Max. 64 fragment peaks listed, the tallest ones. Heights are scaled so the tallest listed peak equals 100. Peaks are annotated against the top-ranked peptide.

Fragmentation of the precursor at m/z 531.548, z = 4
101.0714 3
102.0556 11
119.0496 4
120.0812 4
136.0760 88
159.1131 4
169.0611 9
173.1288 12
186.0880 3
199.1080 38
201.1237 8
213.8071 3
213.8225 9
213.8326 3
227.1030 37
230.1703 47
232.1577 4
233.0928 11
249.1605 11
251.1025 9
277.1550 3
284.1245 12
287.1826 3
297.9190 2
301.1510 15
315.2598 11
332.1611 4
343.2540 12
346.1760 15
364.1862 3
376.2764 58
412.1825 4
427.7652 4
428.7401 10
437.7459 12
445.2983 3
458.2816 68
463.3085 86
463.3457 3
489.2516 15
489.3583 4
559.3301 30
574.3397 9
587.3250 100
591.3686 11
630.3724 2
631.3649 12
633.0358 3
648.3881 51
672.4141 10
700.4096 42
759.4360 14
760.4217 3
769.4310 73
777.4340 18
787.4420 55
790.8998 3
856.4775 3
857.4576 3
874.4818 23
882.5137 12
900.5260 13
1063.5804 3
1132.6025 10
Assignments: imm(Q) at 101.07; imm(E) at 102.06; imm(Y) at 136.08; int(LS-CO) at 173.13; int(GQ) at 186.09; int(PE-CO) at 199.11; int(LS) at 201.12; int(PE) at 227.10; intact tag at 230.17; y2²⁺ at 232.16; int(YS-H2O) at 233.09; int(LY-CO) at 249.16; int(YS) at 251.10; int(LY) at 277.16; int(PEG) at 284.12; y3-H2O²⁺ at 287.18; a1 at 315.26; b1 at 343.25; int(SLY-H2O) at 346.18; int(SLY) at 364.19; y1 at 376.28; int(PEGQ) at 412.18; y6-H2O²⁺ at 428.74; y6²⁺ at 437.75; y2-H2O at 445.30; b2 at 458.28; y2 at 463.31; a3 at 559.33; y3-NH3 at 574.34; b3 at 587.33; y3 at 591.37; y4-H2O at 630.37; y4-NH3 at 631.36; y4 at 648.39; a4 at 672.41; b4 at 700.41; y12-NH3²⁺ at 760.42; b5-H2O at 769.43; y5 at 777.43; b5 at 787.44; y6-H2O at 856.48; y6-NH3 at 857.46; y6 at 874.48; b6-H2O at 882.51; b6 at 900.53; b7 at 1063.58; b8-H2O at 1132.60
Sequence: [+229.1629]-IDELSLYSVPEGQSK[+229.1629] [almost certain, 99%]
Intensity explained: 91%
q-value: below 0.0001
Organism: Mus musculus
Order not fixed by the main ion series: S8-V9

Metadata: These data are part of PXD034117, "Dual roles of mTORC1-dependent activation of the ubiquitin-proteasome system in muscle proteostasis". Species: Mus musculus. Conditions of this sample: material: skeletal muscle. Cleaved with trypsin. MS instrument: Q Exactive HF.